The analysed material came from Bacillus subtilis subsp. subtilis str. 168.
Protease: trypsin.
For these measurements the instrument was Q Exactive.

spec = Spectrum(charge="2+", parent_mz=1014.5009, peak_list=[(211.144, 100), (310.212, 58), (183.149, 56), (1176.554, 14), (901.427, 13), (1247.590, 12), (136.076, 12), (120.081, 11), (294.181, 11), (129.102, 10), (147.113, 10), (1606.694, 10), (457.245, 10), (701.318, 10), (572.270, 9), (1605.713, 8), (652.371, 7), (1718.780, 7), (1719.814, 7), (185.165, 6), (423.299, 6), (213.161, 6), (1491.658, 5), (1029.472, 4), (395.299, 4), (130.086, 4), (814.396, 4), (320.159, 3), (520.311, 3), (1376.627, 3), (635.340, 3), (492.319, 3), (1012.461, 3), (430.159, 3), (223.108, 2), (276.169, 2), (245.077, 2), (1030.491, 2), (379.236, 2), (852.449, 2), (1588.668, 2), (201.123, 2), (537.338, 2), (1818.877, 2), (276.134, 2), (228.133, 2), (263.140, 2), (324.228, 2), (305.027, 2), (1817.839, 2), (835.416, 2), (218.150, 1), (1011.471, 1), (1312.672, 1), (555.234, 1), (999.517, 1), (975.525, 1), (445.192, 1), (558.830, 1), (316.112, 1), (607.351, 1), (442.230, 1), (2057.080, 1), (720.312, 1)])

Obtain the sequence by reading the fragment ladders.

At charge 2+, a precursor m/z of 1014.5009 gives a neutral mass of 2026.987 Da.

In the y series, reading runs from the C-terminus and begins at water plus a proton (19.018):
y1 147.113: +128.095 = K
y2 294.181: +147.068 = F
y3 457.245: +163.064 = Y
y4 572.270: +115.025 = D
y5 701.318: +129.048 = E
y6 814.396: +113.078 = L/I
y7 901.427: +87.031 = S
y8 1029.472: +128.045 = Q
y9 1176.554: +147.082 = F
y10 1247.590: +71.036 = A
y11 1376.627: +129.037 = E
y12 1491.658: +115.031 = D
y13 1605.713: +114.055 = N
y14 1718.780: +113.067 = L/I
y15 1817.839: +99.059 = V
Spacing between the final y ion and MH+: 210.16 = a gap that could be L/I + P

b series from the N-terminal end, starting value H+ (1.007):
b2 211.144: +210.137 = a gap that could be L/I + P
b3 310.212: +99.068 = V
b4 423.299: +113.087 = L/I
b5 537.338: +114.039 = N
b6 652.371: +115.033 = D
b8 852.449: +200.078 = a gap that could be A + E, or C + P
b9 999.517: +147.068 = F

Partial sequence: (210.137 Da)VLNDEAFQSLEDYFK. L stands for leucine or isoleucine, which have the same mass.

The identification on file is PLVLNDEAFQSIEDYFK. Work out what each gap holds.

Gap 210.137 -> PL (210.137)
Whole peptide: calculated 2026.989 Da, measured 2026.987.

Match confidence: 0.99
Ions assigned: 120.081 is immonium F, 129.102 is y1-H2O, 130.086 is y1-NH3, 136.076 is immonium Y, 147.113 is y1, 183.149 is a2, 185.165 is int(LV-CO), 201.123 is int(SI), 211.144 is b2, 213.161 is int(LV), 228.133 is int(LN), 245.077 is int(DE), 276.134 is int(FQ), 276.169 is y2-H2O, 294.181 is y2, 310.212 is b3, 316.112 is int(DEA), 395.299 is a4, 423.299 is b4, 430.159 is int(NDEA), 442.230 is int(VLND), 445.192 is int(SIED), 457.245 is y3, 520.311 is b5-NH3, 537.338 is b5, 555.234 is y4-NH3, 572.270 is y4, 635.340 is b6-NH3, 652.371 is b6, 701.318 is y5, 814.396 is y6, 835.416 is b8-NH3, 852.449 is b8, 901.427 is y7, 999.517 is b9, 1011.471 is y8-H2O, 1012.461 is y8-NH3, 1029.472 is y8, 1176.554 is y9, 1247.590 is y10, 1376.627 is y11, 1491.658 is y12, 1588.668 is y13-NH3, 1605.713 is y13, 1718.780 is y14, 1817.839 is y15